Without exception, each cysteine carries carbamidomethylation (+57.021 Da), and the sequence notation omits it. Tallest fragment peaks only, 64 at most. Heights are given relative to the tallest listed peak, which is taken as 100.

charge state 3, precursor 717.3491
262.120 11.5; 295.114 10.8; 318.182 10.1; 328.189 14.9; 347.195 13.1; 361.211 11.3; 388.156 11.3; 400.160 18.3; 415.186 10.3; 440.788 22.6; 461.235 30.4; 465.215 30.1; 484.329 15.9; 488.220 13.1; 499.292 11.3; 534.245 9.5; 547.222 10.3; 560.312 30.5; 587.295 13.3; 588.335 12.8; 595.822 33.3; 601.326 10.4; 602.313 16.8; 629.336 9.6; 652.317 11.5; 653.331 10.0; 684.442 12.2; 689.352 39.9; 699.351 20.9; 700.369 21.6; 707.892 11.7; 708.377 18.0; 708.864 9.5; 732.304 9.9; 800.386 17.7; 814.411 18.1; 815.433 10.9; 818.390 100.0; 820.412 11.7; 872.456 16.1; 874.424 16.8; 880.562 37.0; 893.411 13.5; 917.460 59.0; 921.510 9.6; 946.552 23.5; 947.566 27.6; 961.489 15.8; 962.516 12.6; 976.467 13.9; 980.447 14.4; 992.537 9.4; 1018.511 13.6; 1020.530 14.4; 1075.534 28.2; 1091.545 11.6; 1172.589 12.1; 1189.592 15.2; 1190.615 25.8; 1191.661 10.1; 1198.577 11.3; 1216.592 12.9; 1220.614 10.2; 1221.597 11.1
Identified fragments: 328.189 is b3, 347.195 is y3, 461.235 is y4, 560.312 is y5, 629.336 is b6, 689.352 is y6, 700.369 is b7, 800.386 is y7-H2O, 814.411 is b8, 818.390 is y7, 874.424 is y16-H2O++, 917.460 is y8, 961.489 is b9, 1018.511 is y9, 1075.534 is b10, 1189.592 is y11, 1216.592 is b12-NH3
Likeliest peptide: VIDGPFANFNGTVEEVNAEK (almost certain)
PTMs: none
Precursor error: -3.4 ppm
Backbone bonds with an ion: 13 of 19
Protein's organism: Myxococcus xanthus
Precursor neutral mass: 2149.025 Da
Residues whose order the peaks leave open: V1-D3, G4-F6, A18-K20

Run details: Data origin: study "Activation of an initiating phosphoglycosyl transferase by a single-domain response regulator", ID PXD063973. This one is from Myxococcus xanthus DK 1622. Sample details: strain: DK1622 background; material: cells. The peptides come from proteins digested with trypsin. The mass spectrometer used was Orbitrap Exploris 480, with HCD as the fragmentation method.